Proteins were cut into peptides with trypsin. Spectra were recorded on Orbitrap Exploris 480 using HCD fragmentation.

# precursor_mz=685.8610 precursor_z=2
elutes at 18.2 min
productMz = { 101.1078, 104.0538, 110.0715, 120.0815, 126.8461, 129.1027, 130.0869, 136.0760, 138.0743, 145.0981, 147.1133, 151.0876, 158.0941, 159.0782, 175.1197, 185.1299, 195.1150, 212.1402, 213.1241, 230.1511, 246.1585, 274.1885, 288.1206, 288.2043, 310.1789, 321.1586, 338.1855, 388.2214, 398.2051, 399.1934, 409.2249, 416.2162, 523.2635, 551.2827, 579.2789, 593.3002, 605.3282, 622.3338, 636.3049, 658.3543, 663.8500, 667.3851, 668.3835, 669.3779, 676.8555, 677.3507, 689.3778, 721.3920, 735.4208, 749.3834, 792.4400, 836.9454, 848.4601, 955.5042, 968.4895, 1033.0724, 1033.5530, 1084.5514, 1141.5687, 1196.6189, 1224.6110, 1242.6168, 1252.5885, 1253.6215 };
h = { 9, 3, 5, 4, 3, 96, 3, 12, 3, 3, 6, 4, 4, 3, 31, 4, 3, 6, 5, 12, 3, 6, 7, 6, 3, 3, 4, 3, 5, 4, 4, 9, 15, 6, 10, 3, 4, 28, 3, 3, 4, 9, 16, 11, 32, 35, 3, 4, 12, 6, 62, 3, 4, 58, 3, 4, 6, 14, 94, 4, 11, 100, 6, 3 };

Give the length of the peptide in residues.
It has 12 residues.

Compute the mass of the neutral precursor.
First m/z − 1.00728, then × 2: 1369.707 Da.

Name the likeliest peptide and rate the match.
KTGEYGIVNAYR
Estimated confidence: confident, 99%

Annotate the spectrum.
- a1, 101.1078
- imm(Y), 136.0760
- y1-NH3, 158.0941
- int(TG), 159.0782
- y1, 175.1197
- b2-H2O, 212.1402
- b2-NH3, 213.1241
- b2, 230.1511
- int(TGE), 288.1206
- y2-NH3, 321.1586
- y2, 338.1855
- a4, 388.2214
- b4-H2O, 398.2051
- b4-NH3, 399.1934
- y3, 409.2249
- b4, 416.2162
- y4, 523.2635
- a5, 551.2827
- b5, 579.2789
- y5, 622.3338
- b6, 636.3049
- p-H2O^2, 676.8555
- p-NH3^2, 677.3507
- a7, 721.3920
- y6, 735.4208
- b7, 749.3834
- y7, 792.4400
- b8, 848.4601
- y8, 955.5042
- y9, 1084.5514
- y10, 1141.5687
- y11-H2O, 1224.6110
- y11, 1242.6168

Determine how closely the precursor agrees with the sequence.
Error +6.1 ppm vs. calculated m/z 685.8568.

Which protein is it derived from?
Hydrogenase expression/formation protein HypD (hypD, Q72F89, Nitratidesulfovibrio vulgaris), residues 240 to 251.